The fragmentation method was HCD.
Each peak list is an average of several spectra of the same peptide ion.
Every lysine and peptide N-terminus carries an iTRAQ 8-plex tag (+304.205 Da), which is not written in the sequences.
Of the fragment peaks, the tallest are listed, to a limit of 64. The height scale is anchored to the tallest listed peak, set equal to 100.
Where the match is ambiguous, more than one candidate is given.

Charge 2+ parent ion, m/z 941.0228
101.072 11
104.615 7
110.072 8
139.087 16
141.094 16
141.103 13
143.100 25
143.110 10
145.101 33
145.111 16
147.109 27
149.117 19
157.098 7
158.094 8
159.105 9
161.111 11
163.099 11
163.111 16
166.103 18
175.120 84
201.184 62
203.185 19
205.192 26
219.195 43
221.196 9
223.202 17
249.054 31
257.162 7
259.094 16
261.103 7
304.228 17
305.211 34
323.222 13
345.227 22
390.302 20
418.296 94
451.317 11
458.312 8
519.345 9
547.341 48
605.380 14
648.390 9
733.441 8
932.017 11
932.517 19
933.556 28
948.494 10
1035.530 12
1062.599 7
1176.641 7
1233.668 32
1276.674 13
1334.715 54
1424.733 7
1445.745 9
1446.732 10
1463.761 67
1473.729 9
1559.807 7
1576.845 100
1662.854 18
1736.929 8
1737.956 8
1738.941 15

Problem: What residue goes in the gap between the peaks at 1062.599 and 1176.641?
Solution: Between the peaks lies a gap of 114.042, matching asparagine (N), for which the residue mass is 114.043.

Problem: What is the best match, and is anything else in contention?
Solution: LETGNESLQFIAVR - 0.99

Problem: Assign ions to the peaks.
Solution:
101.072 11 imm(Q)
104.615 7 ?
110.072 8 ?
139.087 16 ?
141.094 16 ?
141.103 13 ?
143.100 25 ?
143.110 10 ?
145.101 33 ?
145.111 16 ?
147.109 27 ?
149.117 19 ?
157.098 7 ?
158.094 8 y1-17
159.105 9 ?
161.111 11 ?
163.099 11 ?
163.111 16 ?
166.103 18 ?
175.120 84 y1
201.184 62 ?
203.185 19 ?
205.192 26 ?
219.195 43 ?
221.196 9 ?
223.202 17 ?
249.054 31 ?
257.162 7 y2-17
259.094 16 ?
261.103 7 ?
304.228 17 ?
305.211 34 cleaved tag
323.222 13 ?
345.227 22 y3
390.302 20 a1
418.296 94 b1
451.317 11 ?
458.312 8 y4
519.345 9 a2
547.341 48 b2
605.380 14 y5
648.390 9 b3
733.441 8 y6
932.017 11 precursor-18(2+)
932.517 19 precursor-17(2+)
933.556 28 y8
948.494 10 b6
1035.530 12 b7
1062.599 7 y9
1176.641 7 y10
1233.668 32 y11
1276.674 13 b9
1334.715 54 y12
1424.733 7 ?
1445.745 9 y13-18
1446.732 10 y13-17
1463.761 67 y13
1473.729 9 ?
1559.807 7 ?
1576.845 100 ?
1662.854 18 ?
1736.929 8 ?
1737.956 8 ?
1738.941 15 ?

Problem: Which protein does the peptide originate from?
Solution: NH(3)-dependent NAD(+) synthetase (nadE, P18843), residues 69 to 82.

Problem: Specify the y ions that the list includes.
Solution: y1, y3, y4, y5, y6, y8, y9, y10, y11, y12 and y13.